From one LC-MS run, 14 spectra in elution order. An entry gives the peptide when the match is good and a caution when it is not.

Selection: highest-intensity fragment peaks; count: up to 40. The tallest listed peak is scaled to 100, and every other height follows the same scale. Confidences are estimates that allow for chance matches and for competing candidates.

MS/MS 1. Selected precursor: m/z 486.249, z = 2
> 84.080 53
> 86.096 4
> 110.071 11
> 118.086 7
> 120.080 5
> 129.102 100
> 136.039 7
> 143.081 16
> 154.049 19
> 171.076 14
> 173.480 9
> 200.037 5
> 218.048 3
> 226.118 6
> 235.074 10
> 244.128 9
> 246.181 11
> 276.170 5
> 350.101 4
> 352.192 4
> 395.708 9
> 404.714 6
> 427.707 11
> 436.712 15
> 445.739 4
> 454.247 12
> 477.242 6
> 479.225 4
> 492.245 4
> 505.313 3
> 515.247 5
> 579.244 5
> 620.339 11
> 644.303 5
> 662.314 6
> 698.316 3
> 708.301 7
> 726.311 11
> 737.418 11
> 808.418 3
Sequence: SM(+15.99)DKTFKV
Reliability: 99%
Modifications: oxidation on M2 | Formula: C42H70N10O14S | Species: Homo sapiens | Precursor neutral mass: 970.483 Da
Ions assigned: 84.08 is imm K-NH3, 118.09 is y1, 120.08 is imm F, 171.08 is b2-CH4SO, 235.07 is b2, 246.18 is y2, 350.10 is b3, 427.71 is b7++, 454.25 is parent-CH4SO++, 477.24 is parent-H2O++, 515.25 is b5-CH4SO, 579.24 is b5, 662.31 is b6-CH4SO, 698.32 is a6, 708.30 is b6-H2O, 726.31 is b6, 737.42 is y6

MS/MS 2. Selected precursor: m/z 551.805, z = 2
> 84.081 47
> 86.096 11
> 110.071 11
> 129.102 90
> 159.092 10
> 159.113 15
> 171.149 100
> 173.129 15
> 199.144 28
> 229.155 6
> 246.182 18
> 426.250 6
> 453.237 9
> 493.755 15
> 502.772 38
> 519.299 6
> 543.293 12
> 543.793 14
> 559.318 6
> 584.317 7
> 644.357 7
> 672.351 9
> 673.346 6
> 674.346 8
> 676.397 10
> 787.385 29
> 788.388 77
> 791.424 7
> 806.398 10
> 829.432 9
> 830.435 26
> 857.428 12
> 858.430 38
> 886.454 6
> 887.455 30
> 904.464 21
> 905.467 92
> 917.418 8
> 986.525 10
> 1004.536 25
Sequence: VVNDRSWKV
Reliability: 90%
Modifications: none | Formula: C49H79N15O14 | Species: Homo sapiens | Precursor neutral mass: 1101.595 Da
Ions assigned: 84.08 is imm K-NH3, 159.09 is imm W, 171.15 is a2, 199.14 is b2, 229.16 is y2-NH3, 246.18 is y2, 493.76 is y8-NH3++, 543.29 is parent-NH3++, 543.79 is parent-NH3++ 13C, 584.32 is b5, 829.43 is a7, 857.43 is b7, 886.45 is y7-H2O, 904.46 is y7

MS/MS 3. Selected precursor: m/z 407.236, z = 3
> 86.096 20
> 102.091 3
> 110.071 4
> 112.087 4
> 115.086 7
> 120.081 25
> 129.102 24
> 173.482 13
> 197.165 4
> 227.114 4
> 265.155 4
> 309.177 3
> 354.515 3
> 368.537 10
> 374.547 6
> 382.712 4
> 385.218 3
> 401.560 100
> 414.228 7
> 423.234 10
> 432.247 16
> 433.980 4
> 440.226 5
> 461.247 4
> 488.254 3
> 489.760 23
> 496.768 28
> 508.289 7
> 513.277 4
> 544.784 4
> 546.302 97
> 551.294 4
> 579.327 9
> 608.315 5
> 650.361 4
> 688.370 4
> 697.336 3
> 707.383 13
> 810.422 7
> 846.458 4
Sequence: KLDRGAASRFV
Reliability: 99%
Modifications: none | Formula: C53H90N18O15 | Species: Homo sapiens | Precursor neutral mass: 1218.686 Da
Ions assigned: 86.10 is imm L/I, 112.09 is imm R-NH3, 120.08 is imm F, 265.16 is y2, 385.22 is internal LDR, 401.56 is parent-NH3+++, 432.25 is y8++, 489.76 is y9++, 508.29 is y4, 546.30 is y10++, 579.33 is y5, 650.36 is y6, 707.38 is y7, 846.46 is y8-NH3

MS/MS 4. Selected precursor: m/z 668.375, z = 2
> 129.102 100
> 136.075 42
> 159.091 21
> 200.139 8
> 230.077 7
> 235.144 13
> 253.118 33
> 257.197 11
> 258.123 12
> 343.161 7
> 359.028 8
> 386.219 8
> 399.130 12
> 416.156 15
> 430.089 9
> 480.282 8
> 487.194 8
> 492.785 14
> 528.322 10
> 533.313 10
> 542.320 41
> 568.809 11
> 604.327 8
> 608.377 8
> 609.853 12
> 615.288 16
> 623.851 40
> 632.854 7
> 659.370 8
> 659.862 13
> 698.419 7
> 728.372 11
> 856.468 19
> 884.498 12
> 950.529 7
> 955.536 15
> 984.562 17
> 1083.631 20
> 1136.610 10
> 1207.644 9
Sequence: KAWNDIKKVYA
Reliability: 99%
Modifications: none | Formula: C63H98N16O16 | Species: Homo sapiens | Precursor neutral mass: 1334.735 Da
Ions assigned: 136.08 is imm Y, 159.09 is imm W, 200.14 is b2, 230.08 is internal ND, 253.12 is y2, 257.20 is internal KK, 258.12 is internal AW, 343.16 is internal NDI, 386.22 is b3, 416.16 is internal WND, 480.28 is y4, 487.19 is internal AWND, 492.79 is b8++, 533.31 is b9-H2O++, 542.32 is b9++, 568.81 is y9++, 604.33 is y10++, 608.38 is y5, 615.29 is b5, 623.85 is b10++, 659.37 is parent-H2O++, 659.86 is parent-NH3++, 728.37 is b6, 856.47 is b7, 950.53 is y8, 984.56 is b8, 1083.63 is b9, 1136.61 is y9, 1207.64 is y10

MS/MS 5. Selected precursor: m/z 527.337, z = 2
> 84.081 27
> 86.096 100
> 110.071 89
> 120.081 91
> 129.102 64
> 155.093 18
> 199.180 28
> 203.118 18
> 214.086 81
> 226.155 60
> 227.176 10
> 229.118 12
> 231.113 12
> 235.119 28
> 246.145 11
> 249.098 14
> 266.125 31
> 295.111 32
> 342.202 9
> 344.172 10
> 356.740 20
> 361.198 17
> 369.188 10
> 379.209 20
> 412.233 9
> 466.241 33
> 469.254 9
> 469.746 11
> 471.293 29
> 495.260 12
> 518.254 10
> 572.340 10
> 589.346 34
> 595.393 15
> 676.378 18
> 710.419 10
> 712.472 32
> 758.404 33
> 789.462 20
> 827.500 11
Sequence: ILDPKKQLV
Reliability: 45%
Precursor neutral mass: 1052.659 Da
Ions assigned: 84.08 is imm K-NH3, 86.10 is imm L/I, 199.18 is a2, 227.18 is b2, 342.20 is b3, 356.74 is y6++, 712.47 is y6, 827.50 is y7
Probable co-eluting peptide: HQLPLPHNV, charge 2, m/z 527.79; its peaks: 266.13 is b2, 369.19 is y3, 379.21 is b3, 466.24 is y4, 589.35 is b5, 676.38 is y6, 789.46 is y7

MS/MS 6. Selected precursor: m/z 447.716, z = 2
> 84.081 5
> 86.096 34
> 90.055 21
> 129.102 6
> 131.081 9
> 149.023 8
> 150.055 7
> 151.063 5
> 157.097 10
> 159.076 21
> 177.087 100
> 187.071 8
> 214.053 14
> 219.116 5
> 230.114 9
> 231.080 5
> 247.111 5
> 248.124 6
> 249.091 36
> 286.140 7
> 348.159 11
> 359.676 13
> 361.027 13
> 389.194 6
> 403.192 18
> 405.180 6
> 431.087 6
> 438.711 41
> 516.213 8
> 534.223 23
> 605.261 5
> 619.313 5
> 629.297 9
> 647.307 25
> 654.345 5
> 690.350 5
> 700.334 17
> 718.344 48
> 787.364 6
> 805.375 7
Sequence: TM(+15.99)VGEIASA
Reliability: 99%
Modifications: oxidation on M2 | Formula: C36H63N9O15S | Species: Homo sapiens | Precursor neutral mass: 893.417 Da
Ions assigned: 86.10 is imm L/I, 90.06 is y1, 129.10 is internal VG-CO, 157.10 is internal VG, 159.08 is y2-H2O, 177.09 is y2, 187.07 is internal GE, 219.12 is internal M(+15.99)V-CO, 230.11 is y3-H2O, 231.08 is b2-H2O, 247.11 is internal M(+15.99)V, 248.12 is y3, 249.09 is b2, 286.14 is internal VGE, 348.16 is b3, 405.18 is b4, 438.71 is parent-H2O++, 516.21 is b5-H2O, 534.22 is b5, 619.31 is a6, 629.30 is b6-H2O, 647.31 is b6, 654.35 is b7-CH4SO, 690.35 is a7, 700.33 is b7-H2O, 718.34 is b7, 787.36 is b8-H2O, 805.38 is b8

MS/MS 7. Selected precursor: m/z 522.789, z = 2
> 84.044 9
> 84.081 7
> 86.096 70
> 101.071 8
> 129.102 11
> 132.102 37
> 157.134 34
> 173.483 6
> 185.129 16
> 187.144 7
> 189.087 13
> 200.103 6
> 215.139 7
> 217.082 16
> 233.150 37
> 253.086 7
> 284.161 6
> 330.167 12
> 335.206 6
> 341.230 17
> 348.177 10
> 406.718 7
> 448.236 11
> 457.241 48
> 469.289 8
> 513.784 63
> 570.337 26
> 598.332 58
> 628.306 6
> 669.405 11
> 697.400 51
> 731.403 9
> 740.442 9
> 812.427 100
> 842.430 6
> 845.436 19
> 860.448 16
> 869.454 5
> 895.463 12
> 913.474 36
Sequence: ALRQEVDTL
Reliability: 99%
Modifications: none | Formula: C44H77N13O16 | Species: Homo sapiens | Precursor neutral mass: 1043.563 Da
Ions assigned: 84.04 is imm E-H2O, 86.10 is imm L/I, 101.07 is imm Q, 132.10 is y1, 157.13 is a2, 185.13 is b2, 189.09 is internal DT-CO, 215.14 is y2-H2O, 217.08 is internal DT, 233.15 is y2, 330.17 is y3-H2O, 341.23 is b3, 348.18 is y3, 406.72 is b7++, 448.24 is b8-H2O++, 457.24 is b8++, 469.29 is b4, 513.78 is parent-H2O++, 570.34 is a5, 598.33 is b5, 669.41 is a6, 697.40 is b6, 812.43 is b7, 842.43 is y7-H2O, 860.45 is y7, 895.46 is b8-H2O, 913.47 is b8

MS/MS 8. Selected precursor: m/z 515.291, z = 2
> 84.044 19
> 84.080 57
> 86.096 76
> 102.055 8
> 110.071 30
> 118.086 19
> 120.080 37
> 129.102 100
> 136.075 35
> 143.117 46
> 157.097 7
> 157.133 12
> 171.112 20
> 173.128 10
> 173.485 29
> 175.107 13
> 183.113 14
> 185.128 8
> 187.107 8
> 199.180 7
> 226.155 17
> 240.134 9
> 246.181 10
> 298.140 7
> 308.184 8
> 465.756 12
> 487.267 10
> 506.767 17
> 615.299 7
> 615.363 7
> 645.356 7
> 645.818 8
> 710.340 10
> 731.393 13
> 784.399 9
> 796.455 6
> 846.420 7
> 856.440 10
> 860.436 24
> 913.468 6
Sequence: (-17.03)-QVSPKNFKV
Reliability: 85%
Modifications: cyclisation to pyroglutamate on the N-terminus | Formula: C48H76N12O13 | Species: Homo sapiens | Precursor neutral mass: 1028.567 Da
Ions assigned: 84.04 is a1, 84.08 is imm K-NH3, 118.09 is y1, 120.08 is imm F, 183.11 is a2, 246.18 is y2, 298.14 is b3, 784.40 is b7
Probable co-eluting peptide: GLEDEKIAGV, charge 2, m/z 515.78; its peaks: 171.11 is b2, 175.11 is y2, 731.39 is y7, 856.44 is b8, 860.44 is y8, 913.47 is b9

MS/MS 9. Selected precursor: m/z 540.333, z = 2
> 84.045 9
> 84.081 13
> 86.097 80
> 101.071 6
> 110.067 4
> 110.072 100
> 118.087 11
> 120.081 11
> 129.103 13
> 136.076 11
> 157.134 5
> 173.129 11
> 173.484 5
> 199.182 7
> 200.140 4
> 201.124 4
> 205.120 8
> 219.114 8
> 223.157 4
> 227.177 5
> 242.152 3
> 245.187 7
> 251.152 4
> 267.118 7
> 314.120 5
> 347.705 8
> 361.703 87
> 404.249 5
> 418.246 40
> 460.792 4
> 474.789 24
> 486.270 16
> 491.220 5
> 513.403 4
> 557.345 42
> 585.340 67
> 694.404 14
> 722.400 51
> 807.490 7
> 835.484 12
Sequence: RLESVHIIL
Reliability: 95%
Modifications: none | Formula: C49H86N14O13 | Species: Homo sapiens | Precursor neutral mass: 1078.651 Da
Ions assigned: 84.05 is imm E-H2O, 86.10 is imm L/I, 110.07 is imm H, 223.16 is internal HI-CO, 227.18 is y2-H2O, 245.19 is y2, 251.15 is internal HI, 361.70 is b6++, 418.25 is b7++, 474.79 is b8++, 486.27 is b4, 557.35 is a5, 585.34 is b5, 694.40 is a6, 722.40 is b6, 807.49 is a7, 835.48 is b7

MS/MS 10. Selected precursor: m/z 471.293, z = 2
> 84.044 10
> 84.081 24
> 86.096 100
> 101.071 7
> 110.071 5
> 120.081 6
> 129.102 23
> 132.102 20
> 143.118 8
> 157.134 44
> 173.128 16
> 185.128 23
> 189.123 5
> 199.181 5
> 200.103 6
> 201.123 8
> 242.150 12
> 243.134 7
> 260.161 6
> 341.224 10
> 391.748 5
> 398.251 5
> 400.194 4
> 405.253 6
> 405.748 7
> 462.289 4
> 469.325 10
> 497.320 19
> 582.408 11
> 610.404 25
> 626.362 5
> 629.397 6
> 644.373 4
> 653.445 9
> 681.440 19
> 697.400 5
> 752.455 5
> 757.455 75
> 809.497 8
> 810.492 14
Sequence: ALGADRLLL
Reliability: 75%
Alternative assignments: ALGREVALL (25%)
Precursor neutral mass: 940.571 Da
Ions assigned for the leading candidate: 86.10 is imm L/I, 132.10 is y1, 157.13 is a2, 185.13 is b2, 242.15 is b3, 400.19 is internal GADR, 405.75 is b8++, 462.29 is parent-H2O++, 629.40 is y5, 697.40 is b7, 757.46 is y7, 810.49 is b8

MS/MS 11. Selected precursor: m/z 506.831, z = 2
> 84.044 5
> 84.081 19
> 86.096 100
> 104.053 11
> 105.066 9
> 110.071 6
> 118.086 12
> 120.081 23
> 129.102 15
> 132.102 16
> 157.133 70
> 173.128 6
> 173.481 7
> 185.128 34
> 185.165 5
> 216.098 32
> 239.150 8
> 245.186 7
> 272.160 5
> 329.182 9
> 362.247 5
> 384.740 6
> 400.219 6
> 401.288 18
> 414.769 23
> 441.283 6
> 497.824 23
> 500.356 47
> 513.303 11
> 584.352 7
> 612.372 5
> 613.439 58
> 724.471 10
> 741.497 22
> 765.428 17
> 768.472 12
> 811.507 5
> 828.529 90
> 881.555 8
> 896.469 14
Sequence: ALSQIVRLL
Reliability: 99%
Modifications: none | Formula: C46H85N13O12 | Species: Homo sapiens | Precursor neutral mass: 1011.647 Da
Ions assigned: 84.04 is imm Q-NH3, 86.10 is imm L/I, 132.10 is y1, 157.13 is a2, 185.13 is b2, 216.10 is internal SQ, 245.19 is y2, 272.16 is b3, 329.18 is internal LSQ, 384.74 is b7++, 400.22 is b4, 401.29 is y3, 414.77 is y7++, 441.28 is b8++, 497.82 is parent-H2O++, 500.36 is y4, 513.30 is b5, 612.37 is b6, 613.44 is y5, 724.47 is y6-NH3, 741.50 is y6, 768.47 is b7, 811.51 is y7-NH3, 828.53 is y7, 881.56 is b8

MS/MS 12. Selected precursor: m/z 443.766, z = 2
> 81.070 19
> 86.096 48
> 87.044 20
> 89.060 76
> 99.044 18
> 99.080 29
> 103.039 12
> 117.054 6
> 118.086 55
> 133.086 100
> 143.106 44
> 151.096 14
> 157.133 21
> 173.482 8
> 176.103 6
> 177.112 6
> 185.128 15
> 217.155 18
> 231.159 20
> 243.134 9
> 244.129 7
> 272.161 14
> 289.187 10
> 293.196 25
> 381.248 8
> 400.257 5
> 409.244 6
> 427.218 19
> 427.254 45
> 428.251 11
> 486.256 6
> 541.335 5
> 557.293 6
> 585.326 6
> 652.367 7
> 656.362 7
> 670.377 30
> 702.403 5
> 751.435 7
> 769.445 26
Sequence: ALSGVLEVV
Reliability: 60%
Alternative assignments: AIKDLEVV (40%)
Precursor neutral mass: 885.517 Da
Ions assigned for the leading candidate: 86.10 is imm L/I, 118.09 is y1, 157.13 is a2, 185.13 is b2, 217.16 is y2, 244.13 is internal SGV, 272.16 is b3, 400.26 is a5, 428.25 is b5, 541.34 is b6, 652.37 is b7-H2O, 670.38 is b7, 702.40 is y7, 751.44 is b8-H2O, 769.45 is b8

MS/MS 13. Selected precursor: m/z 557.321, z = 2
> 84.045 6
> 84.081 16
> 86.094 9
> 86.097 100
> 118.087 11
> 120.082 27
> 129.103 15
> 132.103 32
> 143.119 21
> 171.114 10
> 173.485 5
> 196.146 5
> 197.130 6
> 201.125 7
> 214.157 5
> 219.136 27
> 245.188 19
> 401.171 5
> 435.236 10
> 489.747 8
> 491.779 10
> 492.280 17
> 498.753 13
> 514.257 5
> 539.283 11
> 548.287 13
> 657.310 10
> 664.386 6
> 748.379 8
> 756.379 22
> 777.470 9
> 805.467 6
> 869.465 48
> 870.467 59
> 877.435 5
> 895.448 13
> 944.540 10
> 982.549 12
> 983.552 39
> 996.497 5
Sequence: (-17.03)-QLM(+15.99)REVLLL
Reliability: 99%
Modifications: cyclisation to pyroglutamate on the N-terminus and oxidation on M3 | Formula: C50H88N12O14S | Species: Homo sapiens | Precursor neutral mass: 1112.627 Da
Ions assigned: 84.05 is a1, 86.10 is imm L/I, 132.10 is y1, 197.13 is a2, 245.19 is y2, 435.24 is b7++, 491.78 is b8++, 657.31 is b5, 756.38 is b6, 805.47 is b7-CH4SO, 869.47 is b7, 982.55 is b8

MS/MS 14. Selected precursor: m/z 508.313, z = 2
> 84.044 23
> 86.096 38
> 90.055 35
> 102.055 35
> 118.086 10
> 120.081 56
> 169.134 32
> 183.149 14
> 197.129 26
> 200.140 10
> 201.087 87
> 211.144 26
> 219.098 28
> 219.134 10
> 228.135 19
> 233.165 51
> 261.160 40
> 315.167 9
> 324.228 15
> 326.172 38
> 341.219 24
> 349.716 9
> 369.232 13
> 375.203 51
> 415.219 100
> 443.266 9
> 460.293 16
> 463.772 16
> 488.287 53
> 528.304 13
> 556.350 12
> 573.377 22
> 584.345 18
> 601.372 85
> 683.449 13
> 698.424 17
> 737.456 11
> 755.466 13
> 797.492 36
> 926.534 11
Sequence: FLPLIVNTV
Reliability: 98%
Modifications: none | Formula: C50H82N10O12 | Species: Homo sapiens | Precursor neutral mass: 1014.611 Da
Ions assigned: 86.10 is imm L/I, 118.09 is y1, 120.08 is imm F, 219.13 is y2, 233.17 is a2, 261.16 is b2, 315.17 is y3-H2O, 324.23 is internal LPL, 415.22 is y4-NH3, 528.30 is y5-NH3, 683.45 is b6, 737.46 is y7-H2O, 755.47 is y7, 797.49 is b7

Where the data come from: The biological material was derived from Homo sapiens. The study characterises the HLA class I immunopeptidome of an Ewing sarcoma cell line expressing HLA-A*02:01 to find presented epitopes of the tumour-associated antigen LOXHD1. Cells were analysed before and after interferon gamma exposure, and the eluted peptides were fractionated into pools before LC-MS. Conditions of this sample: run type: fraction series; strain: SK-N-MC expressing HLA-A*02:01; material: cells; health: Ewing sarcoma; treatment: interferon gamma; dose: 100 IU/mL; time: 24 h; extract: HLA class I peptides (bb7.2 immunoprecipitation); fraction: 6. Protease: none. Acquired on Orbitrap Fusion with HCD.